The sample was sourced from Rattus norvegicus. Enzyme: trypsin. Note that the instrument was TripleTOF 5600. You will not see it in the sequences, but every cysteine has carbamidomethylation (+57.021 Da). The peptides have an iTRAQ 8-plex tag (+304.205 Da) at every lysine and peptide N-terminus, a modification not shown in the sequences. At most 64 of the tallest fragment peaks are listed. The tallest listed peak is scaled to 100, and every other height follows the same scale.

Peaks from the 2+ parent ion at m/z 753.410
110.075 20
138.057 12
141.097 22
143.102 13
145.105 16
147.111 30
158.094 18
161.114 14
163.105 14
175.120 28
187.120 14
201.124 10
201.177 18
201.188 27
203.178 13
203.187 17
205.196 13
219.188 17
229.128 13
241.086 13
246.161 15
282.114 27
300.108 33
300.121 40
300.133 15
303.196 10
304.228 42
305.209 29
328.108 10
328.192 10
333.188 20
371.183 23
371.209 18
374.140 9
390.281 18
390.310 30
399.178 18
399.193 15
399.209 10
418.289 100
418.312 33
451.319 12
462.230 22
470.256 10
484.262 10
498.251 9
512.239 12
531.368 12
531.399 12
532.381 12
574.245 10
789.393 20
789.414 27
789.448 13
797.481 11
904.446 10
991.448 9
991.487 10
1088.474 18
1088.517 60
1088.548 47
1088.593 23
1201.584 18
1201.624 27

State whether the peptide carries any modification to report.
None.

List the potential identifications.
LPSDVVEESAR [99%]

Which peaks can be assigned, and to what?
158.094 = y1-17 | 175.120 = y1 | 229.128 = y2-17 | 300.121 = int PSD | 333.188 = y3 | 418.289 = b1 | 462.230 = y4 | 574.245 = y5-17 | 789.414 = y7 | 904.446 = y8 | 991.487 = y9 | 1088.517 = y10

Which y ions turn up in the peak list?
y1, y3, y4, y7, y8, y9 and y10.

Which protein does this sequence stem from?
Alpha-2-macroglobulin (A2m, P06238), residues 933 to 943; the same sequence is also encoded elsewhere (other genes: 1).

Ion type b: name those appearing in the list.
b1.

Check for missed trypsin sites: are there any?
No site was missed.